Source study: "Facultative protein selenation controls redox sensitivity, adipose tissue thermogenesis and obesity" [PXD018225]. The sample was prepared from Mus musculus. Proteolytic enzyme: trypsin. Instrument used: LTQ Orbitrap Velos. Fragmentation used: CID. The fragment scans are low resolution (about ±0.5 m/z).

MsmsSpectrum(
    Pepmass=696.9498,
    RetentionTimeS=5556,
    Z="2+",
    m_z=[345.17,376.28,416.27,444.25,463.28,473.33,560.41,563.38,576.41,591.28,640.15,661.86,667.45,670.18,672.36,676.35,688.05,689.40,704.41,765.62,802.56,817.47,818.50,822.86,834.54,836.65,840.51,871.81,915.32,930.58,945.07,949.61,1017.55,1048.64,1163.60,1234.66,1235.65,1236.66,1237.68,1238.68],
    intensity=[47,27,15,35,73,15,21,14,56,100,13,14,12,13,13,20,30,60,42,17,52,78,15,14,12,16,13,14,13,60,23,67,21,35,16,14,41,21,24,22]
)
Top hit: [TMT6plex]-DVFILLSK[TMT6plex] (99%)
Modifications: a TMT 6/10/11-plex tag on the N-terminus and a TMT 6/10/11-plex tag on K8 | Chemical formula: C61[13C]8H115N11[15N]2O16 | Error: +4.1 ppm | Matched intensity: 71% | Taxon: Mus musculus
Annotated peaks: 345.17 (b1), 376.28 (y1), 416.27 (a2), 444.25 (b2), 463.28 (y2), 563.38 (a3), 576.41 (y3), 591.28 (b3), 672.36 (y4-NH3), 676.35 (a4), 688.05 (prec-H2O++), 689.40 (y4), 704.41 (b4), 802.56 (y5), 817.47 (b5), 818.50 (b5 isotope), 930.58 (b6), 949.61 (y6), 1017.55 (b7), 1048.64 (y7)